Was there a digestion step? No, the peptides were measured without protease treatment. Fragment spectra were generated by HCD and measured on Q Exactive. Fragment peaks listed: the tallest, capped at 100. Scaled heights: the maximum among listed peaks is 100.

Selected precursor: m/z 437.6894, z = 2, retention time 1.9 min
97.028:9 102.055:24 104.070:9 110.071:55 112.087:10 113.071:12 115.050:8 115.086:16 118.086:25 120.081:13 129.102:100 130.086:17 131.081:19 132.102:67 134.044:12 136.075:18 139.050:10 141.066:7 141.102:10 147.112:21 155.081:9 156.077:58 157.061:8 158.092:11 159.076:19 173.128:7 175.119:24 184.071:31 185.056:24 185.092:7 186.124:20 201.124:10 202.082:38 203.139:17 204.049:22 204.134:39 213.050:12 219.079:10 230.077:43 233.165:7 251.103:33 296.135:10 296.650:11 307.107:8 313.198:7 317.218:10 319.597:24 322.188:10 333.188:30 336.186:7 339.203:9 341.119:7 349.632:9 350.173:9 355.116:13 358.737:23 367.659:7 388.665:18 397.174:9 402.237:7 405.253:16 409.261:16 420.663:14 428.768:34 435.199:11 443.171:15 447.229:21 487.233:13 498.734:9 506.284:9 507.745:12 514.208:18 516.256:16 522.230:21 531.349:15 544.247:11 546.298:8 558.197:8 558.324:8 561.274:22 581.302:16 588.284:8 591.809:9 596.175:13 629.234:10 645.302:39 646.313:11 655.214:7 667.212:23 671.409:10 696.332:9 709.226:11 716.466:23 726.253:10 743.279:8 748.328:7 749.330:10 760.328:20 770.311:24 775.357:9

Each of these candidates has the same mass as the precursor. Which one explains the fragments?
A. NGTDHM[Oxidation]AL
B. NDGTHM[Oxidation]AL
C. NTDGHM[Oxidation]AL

B fits best. Ion matches (b and y): 6 for A, 9 for B and 7 for C.

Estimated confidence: confident
Peak identities:
- y1, 132.102
- y2, 203.139
- y3, 350.173
- y4, 487.233
- y5, 588.284
- y6, 645.302
- y7, 760.328
- b2, 230.077
- b7, 743.279
- y6-64, 581.302
- y7-64, 696.332
- b2-17, 213.050
- b6-17, 655.214
- b7-17, 726.253
- a2, 202.082
- internal GTH, 296.135
- internal GTHM[Oxidation], 443.171
- imm. H, 110.071
Apparently also in the isolation window: DYRSPENNGTR [z=3] - y1 175.119, y3 333.188, b3 435.199, y4 447.229, b4 522.230, y5 561.274, b6 748.328